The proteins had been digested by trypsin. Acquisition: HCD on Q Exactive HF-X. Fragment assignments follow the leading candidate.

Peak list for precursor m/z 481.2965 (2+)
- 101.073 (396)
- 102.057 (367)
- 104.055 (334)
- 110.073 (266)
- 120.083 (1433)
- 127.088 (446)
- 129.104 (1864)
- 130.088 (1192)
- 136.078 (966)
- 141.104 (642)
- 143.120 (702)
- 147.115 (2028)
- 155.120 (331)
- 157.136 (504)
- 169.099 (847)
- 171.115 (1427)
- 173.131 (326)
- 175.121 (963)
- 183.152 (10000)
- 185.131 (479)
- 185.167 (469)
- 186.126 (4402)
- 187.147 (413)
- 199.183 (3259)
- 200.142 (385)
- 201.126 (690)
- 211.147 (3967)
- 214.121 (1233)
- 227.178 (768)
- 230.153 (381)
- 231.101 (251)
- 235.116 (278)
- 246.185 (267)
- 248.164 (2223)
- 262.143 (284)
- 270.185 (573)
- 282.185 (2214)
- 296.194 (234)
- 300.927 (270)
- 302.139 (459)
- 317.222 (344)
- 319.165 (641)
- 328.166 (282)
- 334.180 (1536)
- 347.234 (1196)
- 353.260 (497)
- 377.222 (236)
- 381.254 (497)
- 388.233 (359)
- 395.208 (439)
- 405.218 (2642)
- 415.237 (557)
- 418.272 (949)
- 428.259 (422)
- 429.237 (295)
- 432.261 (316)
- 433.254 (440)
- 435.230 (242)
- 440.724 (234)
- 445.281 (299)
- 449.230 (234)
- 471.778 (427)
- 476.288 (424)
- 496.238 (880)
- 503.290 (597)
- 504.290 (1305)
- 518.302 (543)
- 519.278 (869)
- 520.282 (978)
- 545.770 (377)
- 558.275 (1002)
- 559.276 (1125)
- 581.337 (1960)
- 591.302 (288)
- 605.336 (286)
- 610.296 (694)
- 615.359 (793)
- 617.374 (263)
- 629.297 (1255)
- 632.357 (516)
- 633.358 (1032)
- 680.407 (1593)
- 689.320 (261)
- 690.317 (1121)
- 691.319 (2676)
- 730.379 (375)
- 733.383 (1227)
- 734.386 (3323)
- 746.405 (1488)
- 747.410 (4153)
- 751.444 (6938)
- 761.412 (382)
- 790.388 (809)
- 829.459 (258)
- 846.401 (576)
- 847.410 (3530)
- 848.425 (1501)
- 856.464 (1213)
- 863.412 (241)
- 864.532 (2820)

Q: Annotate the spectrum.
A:
m/z 147.115: y1 +K
m/z 248.164: y2 +T
m/z 347.234: y3 +V
m/z 418.272: y4 +A
m/z 581.337: y5 +Y
m/z 680.407: y6 +V
m/z 751.444: y7 +A
m/z 864.532: y8 +L
m/z 211.147: b2 +PL
m/z 282.185: b3 +A
m/z 381.254: b4 +V
m/z 615.359: b6 +YA
m/z 129.104: y1-H2O
m/z 130.088: y1-NH3
m/z 230.153: y2-H2O
m/z 201.126: y4-NH3++
m/z 183.152: a2
m/z 353.260: a4
m/z 334.180: internal AVY
m/z 405.218: internal AVYA
m/z 433.254: internal VYAV
m/z 435.230: internal YAVT
m/z 136.078: imm. Y

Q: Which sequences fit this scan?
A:
#1 PLAVYAVTK - 0.99

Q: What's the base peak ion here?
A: The identity of the m/z 183.152 peak is a2: the first 2 residues (PL), charge 1+, minus CO.

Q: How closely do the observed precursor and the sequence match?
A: The error is +14.6 ppm relative to the theoretical m/z of 481.2895.

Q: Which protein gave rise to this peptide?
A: Pyruvate dehydrogenase E1 component subunit alpha (pdhA, A0AAW9K911, Carnobacterium maltaromaticum), residues 240 to 248.

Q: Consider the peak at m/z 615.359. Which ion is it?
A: m/z 615.359: b6, the first 6 residues (PLAVYA), charge 1+.